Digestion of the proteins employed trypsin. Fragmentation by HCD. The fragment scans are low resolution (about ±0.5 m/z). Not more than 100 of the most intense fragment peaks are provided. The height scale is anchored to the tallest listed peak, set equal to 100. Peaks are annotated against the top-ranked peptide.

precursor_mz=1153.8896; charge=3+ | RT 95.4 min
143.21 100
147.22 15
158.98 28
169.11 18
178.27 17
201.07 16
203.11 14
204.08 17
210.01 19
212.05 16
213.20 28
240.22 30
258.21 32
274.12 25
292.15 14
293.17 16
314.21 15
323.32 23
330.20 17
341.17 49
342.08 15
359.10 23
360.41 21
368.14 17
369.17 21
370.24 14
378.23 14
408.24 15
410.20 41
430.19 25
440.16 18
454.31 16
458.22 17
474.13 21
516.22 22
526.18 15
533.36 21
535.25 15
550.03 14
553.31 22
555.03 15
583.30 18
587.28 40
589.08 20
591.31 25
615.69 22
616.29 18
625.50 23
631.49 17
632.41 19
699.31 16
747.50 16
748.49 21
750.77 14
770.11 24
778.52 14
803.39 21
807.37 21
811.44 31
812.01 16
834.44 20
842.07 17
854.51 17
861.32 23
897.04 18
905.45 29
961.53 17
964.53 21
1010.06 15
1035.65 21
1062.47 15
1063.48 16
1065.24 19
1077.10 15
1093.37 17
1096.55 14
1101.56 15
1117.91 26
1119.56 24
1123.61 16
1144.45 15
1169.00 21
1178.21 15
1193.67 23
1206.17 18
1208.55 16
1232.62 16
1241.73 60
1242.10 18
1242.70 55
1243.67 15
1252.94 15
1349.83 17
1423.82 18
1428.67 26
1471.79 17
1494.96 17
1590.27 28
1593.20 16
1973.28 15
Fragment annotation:
147.22 → y1
533.36 → y5
834.44 → y7
1062.47 → y9
812.01 → y14++
1144.45 → y20++
1494.96 → y27++
258.21 → b2
587.28 → b5
803.39 → b7
516.22 → y5-NH3
240.22 → b2-H2O
454.31 → b4-H2O
143.21 → a1
1232.62 → a12
341.17 → y3-H2O or b3-H2O
359.10 → b3 or y3
158.98 → Imm-W
Ranking: {"[Carbamidomethyl]-LSTIDESGSILSDISFDKTDESLDWDSSLVK": "35%"}